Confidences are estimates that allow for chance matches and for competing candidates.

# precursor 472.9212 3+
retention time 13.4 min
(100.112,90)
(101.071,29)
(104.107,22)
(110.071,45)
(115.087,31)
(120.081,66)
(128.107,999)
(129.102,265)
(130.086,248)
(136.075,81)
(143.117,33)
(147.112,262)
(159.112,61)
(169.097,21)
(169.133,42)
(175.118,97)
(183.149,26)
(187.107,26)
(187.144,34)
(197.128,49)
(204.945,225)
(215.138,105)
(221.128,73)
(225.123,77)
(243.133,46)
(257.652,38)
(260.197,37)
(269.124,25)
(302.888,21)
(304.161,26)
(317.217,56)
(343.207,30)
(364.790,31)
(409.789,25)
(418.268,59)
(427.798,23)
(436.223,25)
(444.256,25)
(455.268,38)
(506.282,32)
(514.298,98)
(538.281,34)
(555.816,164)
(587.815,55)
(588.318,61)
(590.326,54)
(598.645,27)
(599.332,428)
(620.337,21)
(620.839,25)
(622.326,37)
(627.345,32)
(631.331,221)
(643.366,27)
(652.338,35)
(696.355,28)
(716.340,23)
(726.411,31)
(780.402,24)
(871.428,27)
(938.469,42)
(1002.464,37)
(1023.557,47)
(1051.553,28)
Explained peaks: Q immonium at 101.071, a1 at 128.107, y1-H2O at 129.102, y1-NH3 at 130.086, y1 at 147.112, y3²⁺ at 159.112, SV-H2O internal at 169.097, SV internal at 187.107, a2 at 215.138, b2-H2O at 225.123, b2 at 243.133, y2 at 260.197, y3 at 317.217, SVR internal at 343.207, y4 at 418.268, b7²⁺ at 436.223, y9-CH4SO²⁺ at 506.282, y9²⁺ at 538.281, y10-CH4SO²⁺ at 555.816, y10²⁺ at 587.815, y10²⁺ M+1 at 588.318, y11-CH4SO²⁺ at 599.332, y11-H2O²⁺ at 622.326, b5 at 627.345, y11²⁺ at 631.331, y7-CH4SO at 726.411, b7 at 871.428
Sequence: (ac)-ISVREPM(ox)QTGIK (85%)
Mods: acetylation on the N-terminus and oxidation on M7 | Monoisotopic mass: 1415.7443 Da | Backbone bonds with an ion: 9 of 11 | Protein's organism: Mus musculus | Measured neutral mass: 1415.742 Da | Residues the ladder does not order: R4-E5, P6-M7

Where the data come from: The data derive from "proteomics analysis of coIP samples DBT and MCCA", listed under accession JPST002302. Sample source (organism): Mus musculus. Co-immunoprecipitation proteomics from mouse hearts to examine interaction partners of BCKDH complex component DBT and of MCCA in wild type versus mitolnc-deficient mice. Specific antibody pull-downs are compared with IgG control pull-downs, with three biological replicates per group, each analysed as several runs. Proteolysis was carried out with trypsin. Instrument: Q Exactive (fragmentation by HCD).